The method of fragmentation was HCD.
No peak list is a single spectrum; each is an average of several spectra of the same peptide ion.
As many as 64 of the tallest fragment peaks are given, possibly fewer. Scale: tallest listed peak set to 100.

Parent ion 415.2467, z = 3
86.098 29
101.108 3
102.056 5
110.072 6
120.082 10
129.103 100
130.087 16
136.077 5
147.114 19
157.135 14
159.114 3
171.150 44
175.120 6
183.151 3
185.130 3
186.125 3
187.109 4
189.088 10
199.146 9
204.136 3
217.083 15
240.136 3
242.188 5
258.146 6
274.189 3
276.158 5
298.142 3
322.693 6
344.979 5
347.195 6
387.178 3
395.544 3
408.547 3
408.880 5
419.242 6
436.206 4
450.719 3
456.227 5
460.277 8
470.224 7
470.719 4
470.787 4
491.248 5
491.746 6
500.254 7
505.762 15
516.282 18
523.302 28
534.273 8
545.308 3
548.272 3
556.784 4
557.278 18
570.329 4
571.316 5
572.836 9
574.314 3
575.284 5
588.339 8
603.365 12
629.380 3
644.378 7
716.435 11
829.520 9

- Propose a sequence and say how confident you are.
  VVSELKQLAEK
Chance of being right: 0.99

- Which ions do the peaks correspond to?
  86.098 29 L/I immonium
101.108 3 K immonium
102.056 5 E immonium
110.072 6 none
120.082 10 none
129.103 100 y1-H2O
130.087 16 y1-NH3
136.077 5 none
147.114 19 y1
157.135 14 none
159.114 3 none
171.150 44 a2
175.120 6 none
183.151 3 none
185.130 3 none
186.125 3 none
187.109 4 none
189.088 10 none
199.146 9 b2
204.136 3 none
217.083 15 none
240.136 3 none
242.188 5 none
258.146 6 y2-H2O
274.189 3 none
276.158 5 y2
298.142 3 none
322.693 6 none
344.979 5 none
347.195 6 y3
387.178 3 none
395.544 3 none
408.547 3 none
408.880 5 none
419.242 6 none
436.206 4 none
450.719 3 none
456.227 5 none
460.277 8 y4
470.224 7 none
470.719 4 none
470.787 4 none
491.248 5 none
491.746 6 none
500.254 7 none
505.762 15 none
516.282 18 none
523.302 28 y9++
534.273 8 none
545.308 3 none
548.272 3 none
556.784 4 none
557.278 18 none
570.329 4 y5-H2O
571.316 5 y5-NH3
572.836 9 y10++
574.314 3 none
575.284 5 none
588.339 8 y5
603.365 12 none
629.380 3 none
644.378 7 none
716.435 11 y6
829.520 9 y7

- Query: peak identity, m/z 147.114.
  m/z 147.114: y1, the last residue (K), charge 1+.

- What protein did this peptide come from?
  DNA topoisomerase 1 (topA, P06612), residues 92 to 102.

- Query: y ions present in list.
  y1, y2, y3, y4, y5, y6, y7, y9 and y10.